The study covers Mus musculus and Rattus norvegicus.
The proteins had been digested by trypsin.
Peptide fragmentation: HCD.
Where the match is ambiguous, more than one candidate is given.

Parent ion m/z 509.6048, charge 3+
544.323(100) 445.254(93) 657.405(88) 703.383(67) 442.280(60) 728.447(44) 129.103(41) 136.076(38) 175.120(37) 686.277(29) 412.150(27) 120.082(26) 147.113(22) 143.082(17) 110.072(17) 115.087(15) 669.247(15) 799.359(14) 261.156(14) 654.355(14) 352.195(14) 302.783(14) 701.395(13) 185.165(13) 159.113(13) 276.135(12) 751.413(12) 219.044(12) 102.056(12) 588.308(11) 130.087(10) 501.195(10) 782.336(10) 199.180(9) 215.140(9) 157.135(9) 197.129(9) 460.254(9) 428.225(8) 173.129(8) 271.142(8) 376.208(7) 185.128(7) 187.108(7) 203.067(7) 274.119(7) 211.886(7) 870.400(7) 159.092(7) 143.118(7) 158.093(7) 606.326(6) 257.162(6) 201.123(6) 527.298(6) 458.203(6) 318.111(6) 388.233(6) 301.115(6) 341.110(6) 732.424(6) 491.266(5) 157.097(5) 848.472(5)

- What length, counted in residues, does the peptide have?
  Number of residues: 15.

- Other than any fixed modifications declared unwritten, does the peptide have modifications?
  None.

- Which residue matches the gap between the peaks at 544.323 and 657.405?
  The distance between the peaks is 113.082, which fits the residue mass of leucine or isoleucine (L/I), 113.084.

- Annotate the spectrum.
  102.056 (immonium E) | 115.087 (a2) | 129.103 (int. VG-CO) | 143.082 (b2) | 157.097 (int. VG) | 157.135 (int. IA-CO) | 158.093 (y1-NH3) | 175.120 (y1) | 185.128 (int. IA) | 257.162 (y2-NH3) | 271.142 (int. VGN) | 301.115 (int. NDA) | 388.233 (y3) | 428.225 (y4-NH3) | 445.254 (y4) | 501.195 (b5) | 527.298 (y5-NH3) | 544.323 (y5) | 657.405 (y6) | 669.247 (b7-NH3) | 686.277 (b7) | 728.447 (y7) | 782.336 (b8-NH3) | 799.359 (b8) | 870.400 (b9)

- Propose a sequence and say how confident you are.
  AAENDANIAIVGNVR [99%]

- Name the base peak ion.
  The signal at m/z 544.323 corresponds to y5, namely the last 5 residues (VGNVR), charge 1+.